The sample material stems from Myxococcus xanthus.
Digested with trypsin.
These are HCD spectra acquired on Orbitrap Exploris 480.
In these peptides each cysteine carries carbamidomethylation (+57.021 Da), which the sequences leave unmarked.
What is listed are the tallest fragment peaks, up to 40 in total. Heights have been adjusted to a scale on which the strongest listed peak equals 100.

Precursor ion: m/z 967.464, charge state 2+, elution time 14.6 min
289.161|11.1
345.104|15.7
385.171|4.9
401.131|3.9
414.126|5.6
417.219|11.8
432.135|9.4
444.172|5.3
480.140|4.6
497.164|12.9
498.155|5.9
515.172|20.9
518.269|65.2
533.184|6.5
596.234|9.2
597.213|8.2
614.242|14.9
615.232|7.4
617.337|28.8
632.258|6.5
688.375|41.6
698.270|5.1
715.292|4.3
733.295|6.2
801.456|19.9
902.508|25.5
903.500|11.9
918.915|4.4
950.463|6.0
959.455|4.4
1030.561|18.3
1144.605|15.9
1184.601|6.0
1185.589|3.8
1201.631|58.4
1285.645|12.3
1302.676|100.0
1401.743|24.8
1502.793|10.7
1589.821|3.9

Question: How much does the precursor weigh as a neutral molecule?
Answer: 1932.913 Da, which is the difference m/z − 1.00728 multiplied by 2.

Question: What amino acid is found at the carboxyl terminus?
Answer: R (arginine).

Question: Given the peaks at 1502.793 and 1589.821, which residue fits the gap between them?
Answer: That is a gap of 87.028, so it matches serine (S) (residue mass 87.032).

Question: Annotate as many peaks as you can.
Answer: y2 289.161, y3 417.219, y4 518.269, y5 617.337, y6 688.375, y7 801.456, y8 902.508, y9 1030.561, y10 1144.605, y11 1201.631, y12 1302.676, y13 1401.743, y14 1502.793, y15 1589.821, b3 345.104, b4 432.135, b5 533.184, b6 632.258, b7 733.295, y11-17 1184.601, y12-17 1285.645, b4-18 414.126, b5-18 515.172, b6-18 614.242, b6-17 615.232, b7-18 715.292

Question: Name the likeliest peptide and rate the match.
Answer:
#1 NDDSTVTGNQTLAVTQNR [almost certain]

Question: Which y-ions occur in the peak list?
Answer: y2, y3, y4, y5, y6, y7, y8, y9, y10, y11, y12, y13, y14 and y15.

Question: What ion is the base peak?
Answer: The ion at m/z 1302.676 is y12, corresponding to the last 12 residues (TGNQTLAVTQNR), charge 1+.

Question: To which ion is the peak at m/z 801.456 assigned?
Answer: m/z 801.456, ion y7, the last 7 residues (LAVTQNR), charge 1+.